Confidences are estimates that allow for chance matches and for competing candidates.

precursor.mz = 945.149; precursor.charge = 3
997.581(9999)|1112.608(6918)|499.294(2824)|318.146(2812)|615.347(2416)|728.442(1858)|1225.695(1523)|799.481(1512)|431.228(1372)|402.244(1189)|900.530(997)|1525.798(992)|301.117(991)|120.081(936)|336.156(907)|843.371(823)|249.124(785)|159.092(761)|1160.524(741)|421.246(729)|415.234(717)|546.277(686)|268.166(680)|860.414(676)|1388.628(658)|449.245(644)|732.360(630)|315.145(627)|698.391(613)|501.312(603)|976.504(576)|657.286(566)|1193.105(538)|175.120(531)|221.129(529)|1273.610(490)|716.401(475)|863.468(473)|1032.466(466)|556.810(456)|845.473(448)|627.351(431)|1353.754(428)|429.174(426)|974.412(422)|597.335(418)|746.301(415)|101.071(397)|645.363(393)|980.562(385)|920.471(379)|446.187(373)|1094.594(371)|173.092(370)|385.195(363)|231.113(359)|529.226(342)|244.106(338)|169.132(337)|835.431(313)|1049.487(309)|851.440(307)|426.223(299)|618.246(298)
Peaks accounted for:
175.120 y1+ +R
402.244 y3+ +NL
501.312 y4+ +V
728.442 y6+ +LN
799.481 y7+ +A
900.530 y8+ +T
997.581 y9+ +P
499.294 y9++
1112.608 y10+ +D
556.810 y10++
1225.695 y11+ +I
1353.754 y12+ +Q
1525.798 y14+ +GD
920.471 y16++ +WQ
1193.105 y21++
249.124 b2+ +FT
336.156 b3+ +S
449.245 b4+ +L
645.363 b6+ +PV
716.401 b7+ +A
863.468 b8+ +F
980.562 y9-NH3+
1094.594 y10-H2O+
231.113 b2-H2O+
318.146 b3-H2O+
431.228 b4-H2O+
627.351 b6-H2O+
698.391 b7-H2O+
976.504 b9-H2O+
221.129 a2+
421.246 a4+
173.092 internal-TA
268.166 internal-PVA
301.117 internal-QGD
315.145 internal-WQ
415.234 internal-PVAF
429.174 internal-QGDQ
446.187 internal-MWQ
546.277 internal-PVAFM
732.360 internal-PVAFMW
101.071 imm Q
120.081 imm F
159.092 imm W
Call: FTSLPVAFMWQGDQIDPTALNVNLR, probability 99%
Theoretical neutral mass: 2832.4269 Da | Cleavages seen: 18 of 24 | Protein: H-type lectin domain-containing protein (POCTA_138.1.T0170232, A0A8S1SWW9) | Position in protein: 256-280 | Neutral mass: 2832.425 Da | Stretches of unproven order: F1-T2, P5-V6, W10-Q11, G12-D13, L20-N21, N23-L24

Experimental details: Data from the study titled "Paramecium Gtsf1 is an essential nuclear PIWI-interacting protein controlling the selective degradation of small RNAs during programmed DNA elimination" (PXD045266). Sample origin: Paramecium triaurelia. Recorded for this sample: strain: 51; material: whole cells; time: about 1.5 h before onset of autogamy; extract: anti-FLAG immunoprecipitation. The digest was prepared with trypsin. The peptides were measured on LTQ Orbitrap Elite.